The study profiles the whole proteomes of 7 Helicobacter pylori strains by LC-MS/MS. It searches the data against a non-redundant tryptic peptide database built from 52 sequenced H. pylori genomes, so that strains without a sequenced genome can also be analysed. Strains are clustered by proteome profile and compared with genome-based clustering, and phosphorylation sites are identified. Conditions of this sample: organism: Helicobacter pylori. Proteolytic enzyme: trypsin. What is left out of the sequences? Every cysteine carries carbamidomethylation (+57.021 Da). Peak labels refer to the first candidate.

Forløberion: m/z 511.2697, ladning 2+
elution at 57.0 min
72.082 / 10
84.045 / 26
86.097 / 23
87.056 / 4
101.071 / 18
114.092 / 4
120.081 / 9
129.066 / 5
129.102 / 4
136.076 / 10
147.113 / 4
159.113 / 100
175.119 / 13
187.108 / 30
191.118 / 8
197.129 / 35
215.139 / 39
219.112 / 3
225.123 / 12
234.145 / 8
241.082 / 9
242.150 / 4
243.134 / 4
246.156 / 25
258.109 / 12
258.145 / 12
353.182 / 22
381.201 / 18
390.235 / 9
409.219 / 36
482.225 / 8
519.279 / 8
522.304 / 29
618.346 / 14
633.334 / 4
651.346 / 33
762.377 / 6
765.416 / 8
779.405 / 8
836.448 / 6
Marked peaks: 215.139 [a(2)] | 409.219 [y(3)] | 651.346 [y(5)] | 522.304 [y(4)] | 84.045 [immonium E-H2O] | 246.156 [y(2)] | 86.097 [immonium L/I] | 353.182 [b(3)-H2O] | 101.071 [immonium Q] | 381.201 [y(6)-H2O++] | 175.119 [y(1)] | 258.109 [internal-QE] | 225.123 [b(2)-H2O] | 136.076 [immonium Y] | 779.405 [y(6)] | 482.225 [b(4)-H2O] | 762.377 [y(6)-NH3] | 242.150 [internal-LQ] | 243.134 [b(2)] | 633.334 [y(5)-H2O]
Leading candidate: ELQELYAR 99%
PTMs: none
Chemical formula: C45H72N12O15
Precursor error: +0.8 ppm
Share of listed intensity explained: 55%
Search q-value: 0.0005
From protein: Fumarate reductase flavoprotein subunit (frdA, O06913)
Protein positions: 520-527
Observed mass: 1020.525 Da
Residues whose order the peaks leave open: E1-L2
Looks chimeric with: SVAFVEGVSK, 2+, precursor 511.78. Ions: 147.113 [y(1)] | 187.108 [b(2)] | 234.145 [y(2)] | 258.145 [b(3)] | 390.235 [y(4)] | 519.279 [y(5)] | 618.346 [y(6)] | 765.416 [y(7)] | 836.448 [y(8)]